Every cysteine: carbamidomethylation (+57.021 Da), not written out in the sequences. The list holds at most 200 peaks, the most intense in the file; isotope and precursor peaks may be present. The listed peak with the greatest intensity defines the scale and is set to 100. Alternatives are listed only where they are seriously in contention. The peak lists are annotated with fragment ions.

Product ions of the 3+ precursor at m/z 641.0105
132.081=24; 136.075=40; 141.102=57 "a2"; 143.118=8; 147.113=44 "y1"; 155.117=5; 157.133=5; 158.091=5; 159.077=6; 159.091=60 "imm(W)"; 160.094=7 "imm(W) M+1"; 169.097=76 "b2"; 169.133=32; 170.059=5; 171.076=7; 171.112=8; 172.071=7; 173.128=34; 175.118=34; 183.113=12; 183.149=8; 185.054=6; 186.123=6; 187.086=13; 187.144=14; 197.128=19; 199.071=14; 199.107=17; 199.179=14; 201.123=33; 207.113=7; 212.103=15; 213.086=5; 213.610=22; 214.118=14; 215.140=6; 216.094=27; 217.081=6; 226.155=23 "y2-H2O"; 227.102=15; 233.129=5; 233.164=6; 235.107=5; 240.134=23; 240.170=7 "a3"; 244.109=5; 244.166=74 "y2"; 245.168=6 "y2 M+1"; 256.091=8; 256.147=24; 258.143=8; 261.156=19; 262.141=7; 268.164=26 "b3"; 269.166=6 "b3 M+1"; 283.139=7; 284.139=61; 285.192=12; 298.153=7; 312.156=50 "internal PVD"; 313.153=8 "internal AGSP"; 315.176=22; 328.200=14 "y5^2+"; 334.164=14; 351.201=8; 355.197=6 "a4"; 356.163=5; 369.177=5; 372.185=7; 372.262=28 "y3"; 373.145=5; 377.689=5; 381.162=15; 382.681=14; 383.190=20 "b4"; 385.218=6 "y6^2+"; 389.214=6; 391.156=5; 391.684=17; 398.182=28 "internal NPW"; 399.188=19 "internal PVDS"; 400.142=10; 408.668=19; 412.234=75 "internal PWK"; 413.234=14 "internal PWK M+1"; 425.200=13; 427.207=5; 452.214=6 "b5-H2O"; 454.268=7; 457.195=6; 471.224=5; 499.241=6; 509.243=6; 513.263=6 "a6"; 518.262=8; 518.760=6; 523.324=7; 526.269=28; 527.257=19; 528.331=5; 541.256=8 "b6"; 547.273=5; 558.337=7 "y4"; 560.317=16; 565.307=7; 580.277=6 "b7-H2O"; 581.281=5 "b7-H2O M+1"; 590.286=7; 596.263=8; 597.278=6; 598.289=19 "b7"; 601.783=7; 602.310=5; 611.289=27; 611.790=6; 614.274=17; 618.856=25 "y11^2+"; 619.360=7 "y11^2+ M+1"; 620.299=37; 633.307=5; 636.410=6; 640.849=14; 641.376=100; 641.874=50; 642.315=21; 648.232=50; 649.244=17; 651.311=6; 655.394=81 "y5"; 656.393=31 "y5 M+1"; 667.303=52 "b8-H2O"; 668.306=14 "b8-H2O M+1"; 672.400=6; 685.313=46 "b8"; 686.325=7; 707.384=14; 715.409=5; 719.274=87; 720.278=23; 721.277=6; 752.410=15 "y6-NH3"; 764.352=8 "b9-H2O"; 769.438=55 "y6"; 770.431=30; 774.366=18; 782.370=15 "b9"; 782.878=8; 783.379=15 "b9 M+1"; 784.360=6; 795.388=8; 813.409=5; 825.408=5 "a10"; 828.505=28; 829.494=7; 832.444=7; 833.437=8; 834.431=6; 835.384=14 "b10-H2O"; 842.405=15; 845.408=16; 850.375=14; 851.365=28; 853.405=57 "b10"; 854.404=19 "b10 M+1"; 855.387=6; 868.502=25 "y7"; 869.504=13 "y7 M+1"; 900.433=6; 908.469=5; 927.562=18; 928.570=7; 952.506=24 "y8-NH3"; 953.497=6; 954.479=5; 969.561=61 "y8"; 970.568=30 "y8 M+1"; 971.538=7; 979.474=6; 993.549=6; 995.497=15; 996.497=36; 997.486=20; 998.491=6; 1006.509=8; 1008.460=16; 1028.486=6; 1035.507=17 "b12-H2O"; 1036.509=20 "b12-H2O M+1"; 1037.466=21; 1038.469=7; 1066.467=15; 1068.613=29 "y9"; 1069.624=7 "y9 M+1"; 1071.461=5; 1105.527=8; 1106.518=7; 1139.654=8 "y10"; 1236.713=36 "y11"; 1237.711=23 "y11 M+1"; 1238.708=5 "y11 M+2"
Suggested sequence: APVDSAGSPAVTVNPWKPK
Conf.: 95%
Calculated monoisotopic mass: 1920.0105 Da
Matched intensity: 43%
Backbone bonds with an ion: 16 of 18
Measured neutral mass: 1920.010 Da
Residues whose order the peaks leave open: A1-P2, S5-A6

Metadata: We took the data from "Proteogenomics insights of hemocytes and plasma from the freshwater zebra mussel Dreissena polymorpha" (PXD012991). Species sampled: Dreissena polymorpha. Cleaved with trypsin. Analysis was carried out on Q Exactive.